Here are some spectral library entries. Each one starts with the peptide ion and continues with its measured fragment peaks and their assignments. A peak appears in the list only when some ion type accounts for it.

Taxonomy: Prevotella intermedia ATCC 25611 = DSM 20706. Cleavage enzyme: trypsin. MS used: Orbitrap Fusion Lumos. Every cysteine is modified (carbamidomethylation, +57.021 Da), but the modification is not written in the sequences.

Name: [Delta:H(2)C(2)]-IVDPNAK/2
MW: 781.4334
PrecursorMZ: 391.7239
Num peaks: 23
84.080 24 immonium K-NH3
86.096 41 immonium L/I
87.055 13 immonium N
112.112 38 a1
129.102 26 y1-H2O
130.086 13 y1-NH3
147.113 22 y1
184.108 5 PN-CO internal
185.091 6 DP-CO internal
211.180 100 a2
212.103 24 PN internal
213.087 7 DP internal
218.150 25 y2
239.176 14 b2
283.140 15 PNA internal
327.130 21 DPN internal
332.193 13 y3
354.202 23 b3
398.168 8 DPNA internal
412.220 9 y4-NH3
429.246 97 y4
544.273 16 y5
643.337 6 y6
Confidence: 0.90

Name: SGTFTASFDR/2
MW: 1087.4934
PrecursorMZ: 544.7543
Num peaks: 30
117.066 3 a2
120.081 25 immonium F
145.062 8 b2
159.078 3 GT internal
175.120 21 y1
218.115 5 a3
221.130 19 TF-CO internal
228.100 17 b3-H2O
231.115 5 TF-H2O internal
246.111 23 b3
249.126 9 TF internal
273.122 3 y2-NH3
290.149 3 y2
339.667 3 y6-H2O++
375.169 6 b4-H2O
413.202 8 y7-H2O++
420.192 3 y3-NH3
437.219 8 y3
463.726 17 y8-H2O++
476.218 4 b5-H2O
492.238 6 y9-H2O++
524.251 38 y4
535.753 3 p-H2O++
547.255 2 b6-H2O
595.289 61 y5
678.326 5 y6-H2O
696.338 100 y6
825.397 6 y7-H2O
843.407 44 y7
944.455 5 y8
Confidence: 0.99